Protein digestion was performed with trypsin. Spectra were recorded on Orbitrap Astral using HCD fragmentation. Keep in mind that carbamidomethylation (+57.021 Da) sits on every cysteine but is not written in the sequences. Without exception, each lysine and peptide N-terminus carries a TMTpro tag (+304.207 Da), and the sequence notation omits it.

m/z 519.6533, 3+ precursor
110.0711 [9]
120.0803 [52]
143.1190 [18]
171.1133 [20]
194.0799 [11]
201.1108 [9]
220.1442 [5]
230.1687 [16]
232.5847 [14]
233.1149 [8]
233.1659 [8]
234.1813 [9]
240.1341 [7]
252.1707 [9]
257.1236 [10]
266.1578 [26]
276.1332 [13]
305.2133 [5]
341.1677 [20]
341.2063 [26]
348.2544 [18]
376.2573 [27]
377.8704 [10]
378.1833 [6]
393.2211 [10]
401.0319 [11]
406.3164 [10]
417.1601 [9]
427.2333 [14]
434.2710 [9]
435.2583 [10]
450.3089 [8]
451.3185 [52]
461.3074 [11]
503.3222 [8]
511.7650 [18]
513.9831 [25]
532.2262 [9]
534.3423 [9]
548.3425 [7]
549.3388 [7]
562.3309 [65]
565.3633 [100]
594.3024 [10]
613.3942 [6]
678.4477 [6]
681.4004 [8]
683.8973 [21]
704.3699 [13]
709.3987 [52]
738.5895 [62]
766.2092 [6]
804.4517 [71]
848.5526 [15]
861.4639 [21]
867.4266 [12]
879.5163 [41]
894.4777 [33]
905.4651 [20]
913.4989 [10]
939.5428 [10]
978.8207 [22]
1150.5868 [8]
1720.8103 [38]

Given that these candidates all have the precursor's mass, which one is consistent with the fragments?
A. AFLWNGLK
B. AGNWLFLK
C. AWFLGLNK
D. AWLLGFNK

C - AWFLGLNK. Series b and y, matched ions: 2 for A, 2 for B, 6 for C and 4 for D.

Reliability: 99%
Fragment annotation: 120.0803 (imm F), 305.2133 (tag ion), 348.2544 (a1), 451.3185 (y1), 513.9831 (precursor-17^3), 548.3425 (y2-17), 562.3309 (b2), 565.3633 (y2), 678.4477 (y3), 681.4004 (a3), 709.3987 (b3), 848.5526 (y5)